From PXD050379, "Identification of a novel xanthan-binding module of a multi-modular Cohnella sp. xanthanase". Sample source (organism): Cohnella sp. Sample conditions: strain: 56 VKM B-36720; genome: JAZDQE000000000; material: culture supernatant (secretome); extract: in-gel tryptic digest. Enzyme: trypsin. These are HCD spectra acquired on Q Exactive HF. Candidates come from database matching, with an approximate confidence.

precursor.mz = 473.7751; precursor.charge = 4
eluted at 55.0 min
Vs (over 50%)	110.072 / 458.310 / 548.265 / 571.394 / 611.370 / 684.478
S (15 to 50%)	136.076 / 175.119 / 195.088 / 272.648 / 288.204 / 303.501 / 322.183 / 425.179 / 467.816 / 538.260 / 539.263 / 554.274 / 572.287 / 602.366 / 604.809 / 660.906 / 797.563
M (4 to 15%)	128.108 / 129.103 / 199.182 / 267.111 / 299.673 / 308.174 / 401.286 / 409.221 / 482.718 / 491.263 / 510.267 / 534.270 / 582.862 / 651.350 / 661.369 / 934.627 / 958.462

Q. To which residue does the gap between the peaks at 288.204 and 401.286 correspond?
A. The difference is 113.082, which corresponds to leucine or isoleucine (L/I), residue mass 113.084.

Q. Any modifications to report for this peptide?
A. No modifications to list.

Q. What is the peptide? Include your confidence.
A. LGHTYVGTEHILLGLIR
Conf.: very strong

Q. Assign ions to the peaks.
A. y_1 = 175.12, y_2 = 288.20, y_3 = 401.29, y_4 = 458.31, y_5 = 571.39, y_6 = 684.48, y_7 = 797.56, y_8 = 934.63, y_8^2+ = 467.82, y_10^2+ = 582.86, y_11^2+ = 611.37, y_12^2+ = 660.91, b_3 = 308.17, b_4 = 409.22, b_5 = 572.29, b_9 = 958.46, b_10^2+ = 548.27, b_11^2+ = 604.81, y_11-H2O^2+ = 602.37, b_5-H2O = 554.27, b_10-H2O^2+ = 539.26, internal GH = 195.09, internal EH = 267.11, internal GTEH = 425.18, immonium H = 110.07, immonium Y = 136.08

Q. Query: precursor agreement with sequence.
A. Theory gives m/z 473.7743; the error is then +1.8 ppm.

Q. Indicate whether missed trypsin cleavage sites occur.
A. None present.